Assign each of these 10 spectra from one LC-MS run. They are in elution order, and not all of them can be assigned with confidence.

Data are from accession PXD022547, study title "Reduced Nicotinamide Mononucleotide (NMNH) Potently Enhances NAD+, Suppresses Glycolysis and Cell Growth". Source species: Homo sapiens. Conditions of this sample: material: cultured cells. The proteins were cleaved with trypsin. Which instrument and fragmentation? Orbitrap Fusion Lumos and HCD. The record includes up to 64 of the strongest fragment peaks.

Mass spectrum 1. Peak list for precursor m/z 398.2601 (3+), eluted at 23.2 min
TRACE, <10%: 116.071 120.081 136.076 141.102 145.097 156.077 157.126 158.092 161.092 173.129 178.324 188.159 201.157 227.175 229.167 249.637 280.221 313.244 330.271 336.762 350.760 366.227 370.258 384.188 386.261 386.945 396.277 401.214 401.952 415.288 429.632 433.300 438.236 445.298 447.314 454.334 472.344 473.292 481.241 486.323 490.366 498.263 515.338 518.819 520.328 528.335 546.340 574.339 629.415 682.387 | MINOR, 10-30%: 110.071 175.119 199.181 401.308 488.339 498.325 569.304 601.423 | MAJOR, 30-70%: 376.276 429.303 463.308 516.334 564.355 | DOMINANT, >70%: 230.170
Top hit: K(+229.16)ASLTSK(+229.16) 75%
Peak labels: tag ion 230.17 | y2+ 463.31 | b3+ 516.33 | y1+ 376.28 | b2+ 429.30 | y3+ 564.36 | b3-H2O+ 498.33 | a3+ 488.34 | a2+ 401.31 | a4+ 601.42 | a1+ 330.27 | b4+ 629.42 | y2-H2O+ 445.30 | y3-H2O+ 546.34

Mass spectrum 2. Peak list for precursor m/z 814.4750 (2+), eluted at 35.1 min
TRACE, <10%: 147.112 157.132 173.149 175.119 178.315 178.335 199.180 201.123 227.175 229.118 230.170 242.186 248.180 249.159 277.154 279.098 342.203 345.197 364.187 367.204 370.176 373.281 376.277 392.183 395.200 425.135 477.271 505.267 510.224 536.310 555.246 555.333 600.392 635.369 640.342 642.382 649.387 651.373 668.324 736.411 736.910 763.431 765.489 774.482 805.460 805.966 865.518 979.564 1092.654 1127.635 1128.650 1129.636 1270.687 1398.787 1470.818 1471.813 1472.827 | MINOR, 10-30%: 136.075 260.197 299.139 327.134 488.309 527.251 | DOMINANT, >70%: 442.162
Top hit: (+229.16)-DYK(+229.16)NIC(+57.02)K(+229.16) 45%
Peak labels: immonium Y 136.08 | tag ion 230.17 | y6++ 642.38 | y1+ 376.28 | b4+ 979.56 | y2+ 536.31 | precursor-NH3++ 805.97 | y4+ 763.43 | b3+ 865.52 | b1+ 345.20 | b5+ 1092.65 | precursor-H2O++ 805.46 | y3+ 649.39

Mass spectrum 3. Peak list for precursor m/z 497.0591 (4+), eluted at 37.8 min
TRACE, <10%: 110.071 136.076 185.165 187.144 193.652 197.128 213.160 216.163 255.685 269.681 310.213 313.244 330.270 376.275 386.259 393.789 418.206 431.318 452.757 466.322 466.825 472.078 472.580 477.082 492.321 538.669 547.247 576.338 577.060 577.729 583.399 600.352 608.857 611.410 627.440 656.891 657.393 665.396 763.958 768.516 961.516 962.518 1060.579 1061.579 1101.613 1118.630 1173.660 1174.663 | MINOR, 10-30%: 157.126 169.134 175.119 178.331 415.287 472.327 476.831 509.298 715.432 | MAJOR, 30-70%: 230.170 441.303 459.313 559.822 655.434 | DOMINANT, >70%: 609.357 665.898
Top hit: K(+229.16)TPVIVTLK(+229.16)ENER 99%
Share of listed intensity explained: 75%; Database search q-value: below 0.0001
Peak labels: y9++ 665.90 | y8++ 609.36 | y7++ 559.82 | b2+ 459.31 | tag ion 230.17 | b2-H2O+ 441.30 | b4+ 655.43 | y10++ 715.43 | int(PV-CO) 169.13 | y6++ 509.30 | y1+ 175.12 | int(VI-CO) 185.17 | int(PV) 197.13 | y11++ 763.96 | a1+ 330.27 | a2+ 431.32 | a4+ 627.44 | y7+ 1118.63 | y5++ 452.76 | b3-H2O++ 269.68 | y3+ 418.21 | y8-H2O++ 600.35 | y4+ 547.25 | int(VI) 213.16 | y7-NH3+ 1101.61 | int(PVI) 310.21 | b5+ 768.52 | y9-H2O++ M+1 657.39 | y9-H2O++ 656.89

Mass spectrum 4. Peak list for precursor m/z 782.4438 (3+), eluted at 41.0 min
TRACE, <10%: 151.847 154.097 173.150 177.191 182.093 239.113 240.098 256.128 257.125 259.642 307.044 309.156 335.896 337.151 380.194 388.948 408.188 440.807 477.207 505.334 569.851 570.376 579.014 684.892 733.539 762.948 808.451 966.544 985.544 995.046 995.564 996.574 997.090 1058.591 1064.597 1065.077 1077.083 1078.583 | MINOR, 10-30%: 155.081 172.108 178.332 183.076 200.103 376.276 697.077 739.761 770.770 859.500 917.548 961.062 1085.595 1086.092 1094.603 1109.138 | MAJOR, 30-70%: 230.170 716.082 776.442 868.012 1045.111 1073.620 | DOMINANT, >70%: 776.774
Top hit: QAGPASVPLRTEEEFK(+229.16)K(+229.16) 99%
Share of listed intensity explained: 74%; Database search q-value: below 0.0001
Peak labels: precursor-NH3+++ 776.77 | y15++ 1073.62 | precursor-H2O+++ 776.44 | y15+++ 716.08 | y10++ 868.01 | tag ion 230.17 | y14++ 1045.11 | y16+++ 739.76 | y10-NH3++ 859.50 | y16++ 1109.14 | y12++ 961.06 | int(GP) 155.08 | a2+ 172.11 | y1+ 376.28 | b2-NH3+ 183.08 | y14+++ 697.08 | y11++ 917.55 | b2+ 200.10 | y13++ 996.57 | b2-H2O+ 182.09 | y5++ 569.85 | y4++ 505.33 | b5-NH3+ 408.19 | b3+ 257.13 | b3-H2O+ 239.11 | b3-NH3+ 240.10 | int(PAS) 256.13 | b16++ 985.54 | y7++ 684.89 | y8++ 762.95 | b4-NH3+ 337.15 | y2+ 733.54 | y3++ 440.81

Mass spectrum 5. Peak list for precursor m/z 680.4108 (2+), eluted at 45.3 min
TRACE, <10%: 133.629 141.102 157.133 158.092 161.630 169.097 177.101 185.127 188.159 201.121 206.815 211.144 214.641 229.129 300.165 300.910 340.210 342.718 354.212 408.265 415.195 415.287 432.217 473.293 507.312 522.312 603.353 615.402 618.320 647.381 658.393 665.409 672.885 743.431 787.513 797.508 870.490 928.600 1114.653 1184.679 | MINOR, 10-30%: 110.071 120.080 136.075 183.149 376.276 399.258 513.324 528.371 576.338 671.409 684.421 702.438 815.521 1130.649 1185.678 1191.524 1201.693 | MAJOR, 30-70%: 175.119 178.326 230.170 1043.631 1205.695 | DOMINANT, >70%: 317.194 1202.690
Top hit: (+229.16)-KGLSSILDAAR 85% or K(+229.16)GLSSILDAAR 10%
The peaks do not settle the modification site.
Share of listed intensity explained: 45%
Peak labels, taking the likeliest candidate: y3+ 317.19 | tag ion 230.17 | b8+ 1043.63 | y1+ 175.12 | precursor-H2O++ 671.41 | b5+ 702.44 | b6+ 815.52 | b3+ 528.37 | b6-H2O++ 399.26 | b5-H2O+ 684.42 | b9+ 1114.65 | y6+ 658.39 | b5-H2O++ 342.72 | y2-NH3+ 229.13 | y1-NH3+ 158.09 | y4-NH3+ 415.20 | b6-H2O+ 797.51 | b2+ 415.29 | b7+ 928.60 | b4+ 615.40 | y4+ 432.22 | b6++ 408.27 | y3-NH3+ 300.17 | b8++ 522.31

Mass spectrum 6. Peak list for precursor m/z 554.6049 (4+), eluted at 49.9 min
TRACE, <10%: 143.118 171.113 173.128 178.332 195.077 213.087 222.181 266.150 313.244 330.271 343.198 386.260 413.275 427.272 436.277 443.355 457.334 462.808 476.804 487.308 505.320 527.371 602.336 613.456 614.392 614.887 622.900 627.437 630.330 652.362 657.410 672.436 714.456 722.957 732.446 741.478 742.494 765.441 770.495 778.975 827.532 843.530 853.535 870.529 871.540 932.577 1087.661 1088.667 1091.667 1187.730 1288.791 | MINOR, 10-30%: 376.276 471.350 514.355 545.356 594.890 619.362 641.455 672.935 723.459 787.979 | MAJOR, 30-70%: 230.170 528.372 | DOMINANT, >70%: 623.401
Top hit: K(+229.16)IGLETVGVK(+229.16)INEK(+229.16) 99%
Share of listed intensity explained: 82%; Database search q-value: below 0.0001
Peak labels: y7++ 623.40 | b3+ 528.37 | tag ion 230.17 | y9++ 723.46 | y8++ 672.94 | y5++ 545.36 | b4+ 641.46 | y3+ 619.36 | b2+ 471.35 | y10++ 787.98 | int(GVK(+229.16)) 514.36 | y1+ 376.28 | y6++ 594.89 | b5+ 770.50 | a4+ 613.46 | y4+ 732.45 | y2+ 505.32 | y10-H2O++ 778.98 | b6-H2O+ 853.54 | b6+ 871.54 | a1+ 330.27 | int(IG-CO) 143.12 | y7-NH3++ 614.89 | b6-H2O++ 427.27 | a2+ 443.36 | int(GVK(+229.16)I) 627.44 | y9-H2O++ 714.46 | y2-H2O+ 487.31 | int(IG) 171.11 | int(VK(+229.16)) 457.33 | b6++ 436.28 | b7-H2O++ 476.80 | y7-H2O++ 614.39 | y3-NH3+ 602.34

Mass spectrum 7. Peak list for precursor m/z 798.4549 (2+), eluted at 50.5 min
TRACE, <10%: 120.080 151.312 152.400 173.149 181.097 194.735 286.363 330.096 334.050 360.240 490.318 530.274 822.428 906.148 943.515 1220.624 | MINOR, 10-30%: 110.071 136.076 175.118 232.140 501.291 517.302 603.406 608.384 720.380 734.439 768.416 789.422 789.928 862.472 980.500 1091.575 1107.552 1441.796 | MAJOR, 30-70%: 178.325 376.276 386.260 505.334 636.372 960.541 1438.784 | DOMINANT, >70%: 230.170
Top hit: FK(+229.16)MPEMNIK(+229.16) 99%
Share of listed intensity explained: 49%; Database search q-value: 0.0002
Peak labels: tag ion 230.17 | y6+ 960.54 | y1+ 376.28 | b2+ 505.33 | b3+ 636.37 | y4+ 734.44 | y7+ 1091.58 | b7+ 1107.55 | a3+ 608.38 | b5+ 862.47 | y3+ 603.41 | b8+ 1220.62 | y6-NH3+ 943.52 | immonium F 120.08

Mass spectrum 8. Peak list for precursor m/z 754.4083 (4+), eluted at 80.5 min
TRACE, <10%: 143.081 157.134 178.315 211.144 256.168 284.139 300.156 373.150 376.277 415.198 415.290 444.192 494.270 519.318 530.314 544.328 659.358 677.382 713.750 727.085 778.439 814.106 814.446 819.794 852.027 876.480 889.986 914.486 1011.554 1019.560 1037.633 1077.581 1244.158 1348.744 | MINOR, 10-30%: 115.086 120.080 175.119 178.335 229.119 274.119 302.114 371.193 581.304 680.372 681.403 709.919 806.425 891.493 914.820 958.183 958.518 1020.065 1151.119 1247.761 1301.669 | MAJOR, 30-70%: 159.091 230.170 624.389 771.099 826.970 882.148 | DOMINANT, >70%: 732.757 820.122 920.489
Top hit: AAIDWFDGK(+229.16)EFSGNPIK(+229.16)VSFATR 99%
Share of listed intensity explained: 78%; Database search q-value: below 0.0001
Peak labels: y16+++ 732.76 | y20+++ 920.49 | y18+++ 820.12 | y17+++ 771.10 | y9++ 624.39 | y19+++ 882.15 | y13++ 826.97 | immonium W 159.09 | tag ion 230.17 | y14++ 891.49 | y21+++ M+1 958.52 | y11++ 709.92 | b4+ 371.19 | a2+ 115.09 | y1+ 175.12 | y5+ 581.30 | int(DW-CO) 274.12 | immonium F 120.08 | int(DW) 302.11 | int(ID) 229.12 | y10++ 681.40 | y6+ 680.37 | y9+ 1247.76 | y21+++ 958.18 | b2+ 143.08 | y15+++ 713.75 | int(FDGK(+229.16)) 677.38 | int(DGK(+229.16)E) 659.36 | y7+ 1037.63 | y7++ 519.32 | int(DGK(+229.16)) 530.31 | int(AID) 300.16 | int(GK(+229.16)) 415.29 | int(GK(+229.16)E) 544.33 | int(PI) 211.14 | b3+ 256.17 | int(IDW) 415.20 | y4+ 494.27

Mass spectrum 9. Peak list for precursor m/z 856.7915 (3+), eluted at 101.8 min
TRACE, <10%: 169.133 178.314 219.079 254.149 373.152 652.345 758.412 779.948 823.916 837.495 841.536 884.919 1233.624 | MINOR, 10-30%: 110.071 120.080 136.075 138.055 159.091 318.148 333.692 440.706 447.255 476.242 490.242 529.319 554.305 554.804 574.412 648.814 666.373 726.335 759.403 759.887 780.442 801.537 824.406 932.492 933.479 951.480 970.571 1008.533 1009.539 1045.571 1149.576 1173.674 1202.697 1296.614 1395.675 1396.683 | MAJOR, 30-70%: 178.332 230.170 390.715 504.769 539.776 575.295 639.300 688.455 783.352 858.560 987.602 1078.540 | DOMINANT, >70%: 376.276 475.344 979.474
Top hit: (+229.16)-YMN(+0.98)SGPVVAM(+15.99)VWEGLNVVK(+229.16) 95%
Share of listed intensity explained: 58%; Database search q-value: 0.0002
Peak labels: y2+ 475.34 | y1+ 376.28 | b7+ 979.47 | y6+ 858.56 | y4+ 688.46 | tag ion 230.17 | b3+ 639.30 | b5+ 783.35 | b8+ 1078.54 | y7+ 987.60 | y8+ 1173.67 | b9+ 1149.58 | y3+ 574.41 | immonium W 159.09 | int(VAM(+15.99)) 318.15 | b10+ 1296.61 | b4+ 726.34 | a7+ 951.48 | y5+ 801.54 | b11+ M+1 1396.68 | immonium Y 136.08 | y7-NH3+ 970.57 | b11+ 1395.68 | int(WEG) 373.15 | y6-NH3+ 841.54 | int(AM(+15.99)) 219.08 | int(GPV) 254.15

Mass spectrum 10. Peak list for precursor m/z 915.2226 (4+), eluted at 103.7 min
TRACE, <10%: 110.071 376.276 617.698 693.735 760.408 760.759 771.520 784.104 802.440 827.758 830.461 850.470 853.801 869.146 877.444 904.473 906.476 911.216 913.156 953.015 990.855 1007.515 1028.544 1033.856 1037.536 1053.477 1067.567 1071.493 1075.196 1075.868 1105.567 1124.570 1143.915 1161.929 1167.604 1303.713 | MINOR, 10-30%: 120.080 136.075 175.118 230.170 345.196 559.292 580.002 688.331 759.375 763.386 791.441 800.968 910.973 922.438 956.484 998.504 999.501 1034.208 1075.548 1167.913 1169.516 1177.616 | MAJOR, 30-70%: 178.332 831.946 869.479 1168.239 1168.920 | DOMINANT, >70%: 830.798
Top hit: (+229.16)-DVDEAYMN(+0.98)K(+229.16)VELESRLEGLTDEINFLR 95%
Share of listed intensity explained: 55%; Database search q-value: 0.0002
Peak labels: y19+++ 830.80 | y14++ 831.95 | y6+ 791.44 | tag ion 230.17 | precursor-NH3++++ 910.97 | b3+ 559.29 | y1+ 175.12 | b22+++ 999.50 | b5+ 759.38 | y10+ 1177.62 | b13++ 998.50 | b6+ 922.44 | immonium F 120.08 | b9++ 763.39 | b21+++ 956.48 | b4+ 688.33 | immonium Y 136.08 | b1+ 345.20 | y20+++ 869.15 | b17+++ 827.76 | b16-H2O++ 1167.60 | y24+++ 1033.86 | b11++ 877.44 | precursor-NH3++++ M+1 911.22 | y23+++ 990.86 | b24+++ 1075.20 | y8+ 1007.52 | b26+++ 1161.93 | b7+ 1053.48 | y7+ 906.48 | y16++ 953.02